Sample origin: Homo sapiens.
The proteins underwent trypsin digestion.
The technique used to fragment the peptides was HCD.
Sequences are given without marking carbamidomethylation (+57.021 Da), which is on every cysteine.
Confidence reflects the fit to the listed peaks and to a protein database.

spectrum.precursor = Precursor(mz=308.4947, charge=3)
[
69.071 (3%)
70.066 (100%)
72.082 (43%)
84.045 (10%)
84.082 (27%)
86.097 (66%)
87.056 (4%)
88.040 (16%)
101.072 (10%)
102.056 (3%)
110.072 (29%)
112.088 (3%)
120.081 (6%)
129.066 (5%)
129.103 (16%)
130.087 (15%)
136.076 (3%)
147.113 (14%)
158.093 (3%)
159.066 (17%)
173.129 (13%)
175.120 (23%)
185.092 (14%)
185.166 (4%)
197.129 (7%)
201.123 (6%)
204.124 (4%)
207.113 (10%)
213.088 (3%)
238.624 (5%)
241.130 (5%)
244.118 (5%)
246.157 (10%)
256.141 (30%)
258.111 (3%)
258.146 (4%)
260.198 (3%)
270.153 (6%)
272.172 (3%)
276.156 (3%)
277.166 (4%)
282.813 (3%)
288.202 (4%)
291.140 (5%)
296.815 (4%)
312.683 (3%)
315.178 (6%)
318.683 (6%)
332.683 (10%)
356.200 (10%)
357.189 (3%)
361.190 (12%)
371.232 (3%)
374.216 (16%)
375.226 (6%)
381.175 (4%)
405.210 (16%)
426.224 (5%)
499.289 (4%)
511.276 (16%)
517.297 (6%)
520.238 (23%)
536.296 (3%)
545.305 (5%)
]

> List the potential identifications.
* DPSIHQAR, 0.99

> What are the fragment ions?
ion	m/z
y1+	175.120
y2+	246.157
y3+	374.216
y4+	511.276
y4++	256.141
y5++	312.683
y6++	356.200
y7+++	270.153
b2+	213.088
y1-NH3+	158.093
y3-NH3+	357.189
a1+	88.040
a2+	185.092
int(SI-CO)	173.129
int(SI)	201.123
Imm-P	70.066
Imm-Q-NH3	84.045
Imm-L/I	86.097
Imm-Q	101.072
Imm-H	110.072
Imm-R-NH3	112.088